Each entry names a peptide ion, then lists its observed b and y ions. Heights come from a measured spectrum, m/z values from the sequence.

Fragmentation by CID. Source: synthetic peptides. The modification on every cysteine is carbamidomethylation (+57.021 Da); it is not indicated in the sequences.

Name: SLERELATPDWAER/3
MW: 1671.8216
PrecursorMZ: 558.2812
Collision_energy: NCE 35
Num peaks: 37
175.1190 47 y1
188.1030 1 y3++
201.1234 52 b2
281.1426 11 y4++
304.1616 39 y2
308.1585 7 b5++
330.1660 16 b3
338.6561 6 y5++
364.7005 32 b6++
375.1987 87 y3
387.1825 999 y6++
400.2191 100 b7++
437.7063 326 y7++
450.7429 517 b8++
473.2249 81 y8++
486.2671 61 b4
499.2693 33 b9++
529.7669 187 y9++
561.2780 61 y4
594.2882 17 y10++
615.3097 67 b5
649.8224 56 b11++
672.3387 70 y11++
676.3049 206 y5
685.3409 40 b12++
728.3937 310 b6
736.8600 103 y12++
749.8622 22 b13++
773.3577 747 y6
793.4021 34 y13++
799.4308 162 b7
874.4053 182 y7
900.4785 374 b8
945.4424 24 y8
997.5313 1 b9
1112.5582 3 b10
1343.6703 1 y11

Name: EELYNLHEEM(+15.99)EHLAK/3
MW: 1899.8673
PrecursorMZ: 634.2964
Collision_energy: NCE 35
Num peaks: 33
218.1499 29 y2
234.6501 6 y4++
259.0925 32 b2
299.1714 14 y5++
331.2340 41 y3
372.1765 26 b3
372.6891 26 y6++
437.2104 7 y7++
450.2165 16 b7++
468.2929 26 y4
501.7317 50 y8++
514.7378 13 b8++
535.2399 21 b4
570.2611 262 y9++
579.2591 30 b9++
597.3355 29 y5
626.8032 283 y10++
649.2828 8 b5
652.7768 23 b10++
683.8246 999 y11++
717.2981 16 b11++
744.3709 84 y6
762.3668 17 b6
765.3563 798 y12++
821.8983 243 y13++
842.3696 24 b13++
877.8881 67 b14++
886.4196 44 y14++
899.4258 12 b7
1002.4561 8 y8
1028.4684 8 b8
1139.5150 25 y9
1252.5990 3 y10

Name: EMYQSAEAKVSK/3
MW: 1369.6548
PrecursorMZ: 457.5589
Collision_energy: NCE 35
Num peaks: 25
147.1128 2 y1
167.1103 50 y3++
231.1577 5 y4++
234.1448 6 y2
261.0904 8 b2
266.6763 34 y5++
331.1976 56 y6++
333.2133 7 y3
366.7162 82 y7++
410.2322 999 y8++
424.1537 8 b3
461.3082 1 y4
474.2614 209 y9++
519.7317 1 b9++
532.3453 4 y5
552.2123 1 b4
555.7931 353 y10++
612.7819 1 b11++
621.3134 34 y11++
639.2443 1 b5
661.3879 2 y6
732.4250 1 y7
819.4570 1 y8
839.3240 1 b7
910.3611 1 b8

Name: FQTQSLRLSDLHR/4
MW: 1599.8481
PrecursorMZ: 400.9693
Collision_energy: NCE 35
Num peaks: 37
156.5926 41 y2++
175.1190 54 y1
209.7785 2 y5+++
213.1346 604 y3++
247.4732 4 y6+++
270.6481 5 y4++
276.1343 192 b2
299.5069 5 y7+++
312.1779 107 y2
314.1641 10 y5++
337.2016 13 y8+++
366.2122 26 y9+++
370.7061 5 y6++
377.1819 16 b3
408.8984 10 y10+++
425.2619 29 y3
431.2325 58 b7++
442.5810 999 y11+++
448.7567 19 y7++
476.2528 18 b12+++
485.2672 68 y12+++
487.7745 23 b8++
505.2405 30 b4
505.2987 30 y8++
531.2905 3 b9++
540.2889 28 y4
548.8147 331 y9++
588.8040 280 b10++
592.2725 2 b5
612.8440 21 y10++
627.3209 6 y5
705.3566 4 b6
713.8755 1 b12++
727.3972 1 y12++
740.4050 5 y6
861.4577 2 b7
974.5418 1 b8

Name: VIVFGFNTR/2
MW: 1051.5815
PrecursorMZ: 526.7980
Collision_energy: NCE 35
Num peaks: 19
175.1190 24 y1
213.1598 352 b2
269.1426 3 y4++
276.1666 83 y2
312.2282 207 b3
371.1876 10 y6++
390.2096 68 y3
420.7218 381 y7++
459.2966 111 b4
477.2638 46 y8++
516.3181 61 b5
537.2780 106 y4
594.2994 391 y5
663.3865 43 b6
741.3679 644 y6
777.4294 67 b7
840.4363 999 y7
878.4771 36 b8
953.5203 14 y8

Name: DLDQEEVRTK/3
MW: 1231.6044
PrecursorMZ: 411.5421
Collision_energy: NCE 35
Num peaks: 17
147.1128 2 y1
229.1183 82 b2
248.1605 1 y2
252.1686 11 y4++
316.6899 8 y5++
344.1452 10 b3
381.2112 24 y6++
404.2616 1 y3
445.2405 80 y7++
472.2038 3 b4
502.7540 999 y8++
543.7567 3 b9++
559.2960 7 y9++
601.2464 3 b5
632.3726 2 y5
730.2890 1 b6
761.4152 1 y6